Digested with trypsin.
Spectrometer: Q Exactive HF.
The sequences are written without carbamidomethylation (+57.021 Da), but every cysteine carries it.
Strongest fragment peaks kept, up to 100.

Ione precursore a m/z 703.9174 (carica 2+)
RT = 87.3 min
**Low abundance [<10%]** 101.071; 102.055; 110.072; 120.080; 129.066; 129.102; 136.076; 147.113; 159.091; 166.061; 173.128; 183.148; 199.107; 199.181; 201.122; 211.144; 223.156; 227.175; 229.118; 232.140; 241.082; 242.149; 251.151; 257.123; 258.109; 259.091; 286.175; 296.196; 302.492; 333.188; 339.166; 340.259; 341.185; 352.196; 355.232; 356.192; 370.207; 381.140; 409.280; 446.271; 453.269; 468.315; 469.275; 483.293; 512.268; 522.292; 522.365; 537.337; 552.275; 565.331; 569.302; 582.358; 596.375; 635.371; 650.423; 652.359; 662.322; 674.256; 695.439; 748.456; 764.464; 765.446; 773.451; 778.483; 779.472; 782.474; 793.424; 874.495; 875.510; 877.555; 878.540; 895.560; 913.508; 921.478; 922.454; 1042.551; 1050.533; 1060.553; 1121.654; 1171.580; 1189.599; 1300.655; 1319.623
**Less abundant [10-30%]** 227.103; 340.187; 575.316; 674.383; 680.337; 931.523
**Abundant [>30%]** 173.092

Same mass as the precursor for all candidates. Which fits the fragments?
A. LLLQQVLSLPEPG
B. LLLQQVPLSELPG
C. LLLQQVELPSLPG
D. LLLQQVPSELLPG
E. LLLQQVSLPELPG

Option E. b and y ion matches: 8 for A, 8 for B, 8 for C, 8 for D and 11 for E.

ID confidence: 99%
Peaks accounted for:
173.092  y2
286.175  y3
512.268  y5
227.175  b2
340.259  b3
468.315  b4
596.375  b5
695.439  b6
782.474  b7
895.560  b8
1121.654  b10
764.464  b7-18
765.446  b7-17
877.555  b8-18
878.540  b8-17
199.181  a2
340.187  internal-LPE
355.232  internal-LLQ
356.192  internal-QQV
370.207  internal-LQQ
453.269  internal-LPEL
469.275  internal-LQQV
483.293  internal-LLQQ
101.071  Q immonium
102.055  E immonium